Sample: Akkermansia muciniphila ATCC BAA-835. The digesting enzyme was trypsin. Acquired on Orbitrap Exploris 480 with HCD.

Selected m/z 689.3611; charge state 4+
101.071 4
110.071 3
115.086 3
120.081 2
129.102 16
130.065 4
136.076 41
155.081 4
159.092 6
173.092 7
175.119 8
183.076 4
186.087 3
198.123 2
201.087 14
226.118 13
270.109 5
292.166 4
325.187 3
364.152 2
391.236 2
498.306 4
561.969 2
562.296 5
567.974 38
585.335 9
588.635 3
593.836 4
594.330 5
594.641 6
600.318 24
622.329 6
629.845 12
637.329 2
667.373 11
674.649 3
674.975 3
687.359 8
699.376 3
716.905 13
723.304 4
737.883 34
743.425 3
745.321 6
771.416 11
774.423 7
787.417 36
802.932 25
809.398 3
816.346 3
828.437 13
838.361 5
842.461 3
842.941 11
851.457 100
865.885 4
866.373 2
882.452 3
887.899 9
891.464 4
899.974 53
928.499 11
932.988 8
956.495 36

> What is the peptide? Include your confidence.
LREVSWGQPQVTDASHLVVFCARR - 99%

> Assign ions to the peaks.
imm Q 101.071, imm H 110.071, imm F 120.081, imm W 159.092, y1 175.119, internal GQ 186.087, internal QP-CO 198.123, internal QP 226.118, internal PQV 325.187, b4 498.306, b5 585.335, y10(2+) 594.330, y16(3+) 600.318, y11(2+) 629.845, y12(2+) 687.359, y13(2+) 737.883, a6 743.425, b6 771.416, y14(2+) 787.417, b7 828.437, y15-NH3(2+) 842.941, y16-NH3(2+) 891.464, y16(2+) 899.974, a8 928.499, b8 956.495